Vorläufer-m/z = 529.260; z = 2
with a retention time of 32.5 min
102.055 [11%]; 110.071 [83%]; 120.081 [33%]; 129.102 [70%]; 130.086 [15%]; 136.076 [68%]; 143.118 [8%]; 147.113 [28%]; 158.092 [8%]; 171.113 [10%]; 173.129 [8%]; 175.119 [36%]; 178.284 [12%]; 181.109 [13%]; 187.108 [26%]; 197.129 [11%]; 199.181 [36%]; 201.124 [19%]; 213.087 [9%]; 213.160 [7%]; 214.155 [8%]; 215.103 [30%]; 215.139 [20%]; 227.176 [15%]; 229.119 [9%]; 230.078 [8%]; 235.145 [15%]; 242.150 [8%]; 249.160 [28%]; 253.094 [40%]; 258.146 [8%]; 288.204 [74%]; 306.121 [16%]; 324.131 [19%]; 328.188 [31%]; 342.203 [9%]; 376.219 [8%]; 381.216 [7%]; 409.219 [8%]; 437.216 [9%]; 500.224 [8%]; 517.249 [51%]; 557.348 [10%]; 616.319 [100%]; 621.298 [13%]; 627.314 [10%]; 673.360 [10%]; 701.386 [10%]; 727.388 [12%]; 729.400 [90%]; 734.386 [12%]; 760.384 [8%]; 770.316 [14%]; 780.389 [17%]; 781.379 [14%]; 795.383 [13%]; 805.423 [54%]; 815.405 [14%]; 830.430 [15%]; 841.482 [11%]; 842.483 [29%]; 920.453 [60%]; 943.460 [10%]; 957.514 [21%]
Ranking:
  HDAIMSDLR [high, 99%]
Modifications: none
Theoretical neutral mass: 1056.5022 Da
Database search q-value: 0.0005
What each peak is:
ion	m/z
y1	175.119
y2	288.204
y5	621.298
y6	734.386
y7	805.423
y8	920.453
b2	253.094
b3	324.131
b4	437.216
b7	770.316
y1-NH3	158.092
b3-H2O	306.121
a4	409.219
immonium H	110.071

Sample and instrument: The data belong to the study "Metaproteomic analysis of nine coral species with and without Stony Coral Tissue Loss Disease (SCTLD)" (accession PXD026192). Coral skeleton with tissue was lysed in 5% SDS by brushing and tip sonication, then reduced (DTT), alkylated (CAA) and trypsin-digested on micro S-traps; label-free bottom-up LC-MS/MS on an Orbitrap Fusion Lumos. Recorded for this sample: organism: Pseudodiploria clivosa; material: coral nubbin (tissue with skeleton). Proteins were cut into peptides with trypsin. MS/MS acquired on Orbitrap Fusion Lumos.